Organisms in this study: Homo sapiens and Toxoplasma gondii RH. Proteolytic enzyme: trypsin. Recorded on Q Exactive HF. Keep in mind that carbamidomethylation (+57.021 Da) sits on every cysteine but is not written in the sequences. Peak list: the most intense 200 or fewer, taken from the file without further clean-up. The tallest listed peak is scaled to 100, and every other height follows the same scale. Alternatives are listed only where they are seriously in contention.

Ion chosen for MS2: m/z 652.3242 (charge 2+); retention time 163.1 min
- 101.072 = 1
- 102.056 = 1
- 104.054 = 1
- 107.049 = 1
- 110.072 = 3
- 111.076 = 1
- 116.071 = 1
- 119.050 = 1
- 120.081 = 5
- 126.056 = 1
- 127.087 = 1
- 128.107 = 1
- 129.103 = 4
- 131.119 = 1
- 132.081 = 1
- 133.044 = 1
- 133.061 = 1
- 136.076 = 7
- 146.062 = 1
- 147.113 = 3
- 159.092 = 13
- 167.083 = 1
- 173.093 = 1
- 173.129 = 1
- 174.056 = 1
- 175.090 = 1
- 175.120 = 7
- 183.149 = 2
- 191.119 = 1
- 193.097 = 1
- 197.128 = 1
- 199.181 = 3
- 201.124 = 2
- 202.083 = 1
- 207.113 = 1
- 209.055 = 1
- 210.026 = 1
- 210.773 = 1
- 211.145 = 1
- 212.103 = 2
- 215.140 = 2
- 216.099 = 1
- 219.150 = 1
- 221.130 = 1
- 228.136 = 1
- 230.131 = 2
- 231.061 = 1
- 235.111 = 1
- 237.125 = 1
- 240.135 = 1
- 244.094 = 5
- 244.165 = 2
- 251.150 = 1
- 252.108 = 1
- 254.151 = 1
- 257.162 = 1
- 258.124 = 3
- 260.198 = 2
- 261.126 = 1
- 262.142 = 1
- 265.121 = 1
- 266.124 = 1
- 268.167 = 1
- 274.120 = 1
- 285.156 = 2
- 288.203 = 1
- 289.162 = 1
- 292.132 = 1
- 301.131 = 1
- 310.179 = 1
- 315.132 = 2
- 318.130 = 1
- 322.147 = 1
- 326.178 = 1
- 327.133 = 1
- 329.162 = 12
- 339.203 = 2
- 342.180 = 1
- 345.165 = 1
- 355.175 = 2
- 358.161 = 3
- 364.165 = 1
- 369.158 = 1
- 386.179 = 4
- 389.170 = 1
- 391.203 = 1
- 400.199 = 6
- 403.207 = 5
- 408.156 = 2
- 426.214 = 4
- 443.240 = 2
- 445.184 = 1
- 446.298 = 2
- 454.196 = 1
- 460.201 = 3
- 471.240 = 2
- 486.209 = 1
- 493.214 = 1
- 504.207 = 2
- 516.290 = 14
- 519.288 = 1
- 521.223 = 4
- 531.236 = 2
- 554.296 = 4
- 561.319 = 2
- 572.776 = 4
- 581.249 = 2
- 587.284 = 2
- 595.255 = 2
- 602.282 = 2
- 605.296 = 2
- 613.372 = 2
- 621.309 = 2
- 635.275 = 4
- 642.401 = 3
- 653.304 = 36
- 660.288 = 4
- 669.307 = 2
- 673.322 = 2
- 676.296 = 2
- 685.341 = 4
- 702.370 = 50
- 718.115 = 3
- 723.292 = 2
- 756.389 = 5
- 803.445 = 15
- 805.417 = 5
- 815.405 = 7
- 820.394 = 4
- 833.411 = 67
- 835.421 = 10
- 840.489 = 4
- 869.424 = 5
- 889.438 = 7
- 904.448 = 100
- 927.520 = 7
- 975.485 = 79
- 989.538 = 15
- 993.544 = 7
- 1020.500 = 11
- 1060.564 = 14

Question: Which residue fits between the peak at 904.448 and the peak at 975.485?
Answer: Subtraction gives 71.037, which matches the residue mass of alanine (A) (71.037).

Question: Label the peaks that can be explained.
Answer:
175.120,y1
289.162,y2
403.207,y3
516.290,y4
702.370,y5
833.411,y6
904.448,y7
975.485,y8
329.162,b3
400.199,b4
471.240,b5
602.282,b6
386.179,y3-NH3
685.341,y5-NH3
572.776,y9-NH3^2
443.240,a5
228.136,internal IN
230.131,internal AW-CO
258.124,internal AW
318.130,internal MW
342.180,internal INN
460.201,internal WAAM
104.054,immonium M
159.092,immonium W

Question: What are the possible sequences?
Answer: AAWAAMWINNR - 0.99

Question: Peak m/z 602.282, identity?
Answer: The m/z 602.282 peak is b6, meaning the first 6 residues (AAWAAM), charge 1+.

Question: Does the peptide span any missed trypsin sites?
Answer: Count: 0.

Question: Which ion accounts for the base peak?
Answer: The ion observed at m/z 904.448 is y7. It represents the last 7 residues (AMWINNR), charge 1+.

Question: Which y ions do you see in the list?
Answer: y1, y2, y3, y4, y5, y6, y7 and y8.